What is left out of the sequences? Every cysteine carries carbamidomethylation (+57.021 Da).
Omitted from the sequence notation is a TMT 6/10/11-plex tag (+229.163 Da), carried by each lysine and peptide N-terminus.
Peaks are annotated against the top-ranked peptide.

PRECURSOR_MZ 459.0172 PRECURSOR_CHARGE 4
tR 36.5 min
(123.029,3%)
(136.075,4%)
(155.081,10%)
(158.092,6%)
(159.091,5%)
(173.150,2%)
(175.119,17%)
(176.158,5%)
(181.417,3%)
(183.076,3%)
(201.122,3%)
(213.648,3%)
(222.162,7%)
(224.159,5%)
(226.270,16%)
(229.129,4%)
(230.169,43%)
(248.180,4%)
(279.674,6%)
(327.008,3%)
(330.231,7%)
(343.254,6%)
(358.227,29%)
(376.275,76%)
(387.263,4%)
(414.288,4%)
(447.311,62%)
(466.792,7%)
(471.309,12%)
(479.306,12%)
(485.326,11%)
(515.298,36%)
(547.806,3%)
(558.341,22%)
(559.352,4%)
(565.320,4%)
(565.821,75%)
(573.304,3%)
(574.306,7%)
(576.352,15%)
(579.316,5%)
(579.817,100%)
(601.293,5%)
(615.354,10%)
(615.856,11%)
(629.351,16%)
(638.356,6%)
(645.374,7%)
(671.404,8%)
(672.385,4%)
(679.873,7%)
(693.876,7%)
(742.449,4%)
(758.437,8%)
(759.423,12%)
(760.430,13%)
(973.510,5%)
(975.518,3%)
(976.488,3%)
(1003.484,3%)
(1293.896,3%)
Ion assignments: 201.122 internal IS, 224.159 y2²⁺, 230.169 cleaved tag, 279.674 y3-H2O²⁺, 330.231 a1, 358.227 b1, 376.275 y1, 447.311 y2, 471.309 b2, 515.298 b7²⁺, 558.341 b3, 576.352 y3, 579.817 b8²⁺, 629.351 b9²⁺, 638.356 y9²⁺, 645.374 b4, 693.876 b10²⁺
Sequence: QISSLRDEVEAK
Confidence: 0.99
Alternative assignments: n/a
Elemental formula: C73[13C]8H139N19[15N]2O26; Monoisotopic mass: 1832.0409 Da; Error: -0.7 ppm; Cleavages seen: 9 of 11; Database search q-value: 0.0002; From protein: Kinesin-1 heavy chain (KIF5B, P33176); Position in protein: 715-726; Protein's organism: Homo sapiens; Measured neutral mass: 1832.040 Da

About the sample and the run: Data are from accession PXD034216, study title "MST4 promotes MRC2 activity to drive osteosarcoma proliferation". The sample derives from Homo sapiens. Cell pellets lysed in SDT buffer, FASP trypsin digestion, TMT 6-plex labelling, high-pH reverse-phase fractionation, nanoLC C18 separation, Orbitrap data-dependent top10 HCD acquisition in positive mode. Recorded for this sample: strain: SaOS-2; material: osteosarcoma cells; tmt mix: MST4 overexpression and empty vector control, three replicates each. Proteolysis: trypsin. Measured on Orbitrap Fusion (HCD).